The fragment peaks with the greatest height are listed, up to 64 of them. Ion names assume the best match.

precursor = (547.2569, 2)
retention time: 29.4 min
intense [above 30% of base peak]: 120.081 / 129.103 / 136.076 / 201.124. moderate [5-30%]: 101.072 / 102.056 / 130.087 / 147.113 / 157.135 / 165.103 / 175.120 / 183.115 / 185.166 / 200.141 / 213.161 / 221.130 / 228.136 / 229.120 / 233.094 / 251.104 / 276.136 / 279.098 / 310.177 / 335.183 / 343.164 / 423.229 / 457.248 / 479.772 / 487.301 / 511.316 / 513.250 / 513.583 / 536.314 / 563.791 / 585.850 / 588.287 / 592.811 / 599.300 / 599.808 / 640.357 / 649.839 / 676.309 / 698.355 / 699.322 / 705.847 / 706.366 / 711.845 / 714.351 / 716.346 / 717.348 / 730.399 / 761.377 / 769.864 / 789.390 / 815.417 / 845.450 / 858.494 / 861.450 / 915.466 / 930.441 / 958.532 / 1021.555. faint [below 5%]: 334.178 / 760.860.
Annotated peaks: imm. Q 101.07 | imm. F 120.08 | y1-H2O+ 129.10 | y1-NH3+ 130.09 | imm. Y 136.08 | y1+ 147.11 | internal VQ-CO 200.14 | internal VQ 228.14 | a2+ 251.10 | b2+ 279.10 | y2+ 310.18 | internal DVQ 343.16 | y3+ 457.25 | y4+ 588.29 | y5-NH3+ 699.32 | y5+ 716.35 | y6+ 815.42 | y7+ 930.44
Sequences that fit:
  YDVQMFYK [0.99]
Elemental formula: C52H72N10O14S
Error: +3.9 ppm
Likely co-fragmented peptide: RPDGSYIKFDENAAVIIKDDKSPR (5+, m/z 547.69): y1+ 175.12 | y4+ 487.30 | b6+ 676.31 | b7+ 789.39 | y7+ 845.45 | y8+ 958.53

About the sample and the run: Sample species: Desulfofundulus sp. TPOSR. Digest: trypsin. The spectra come from Orbitrap Exploris 480, and fragmentation was by HCD.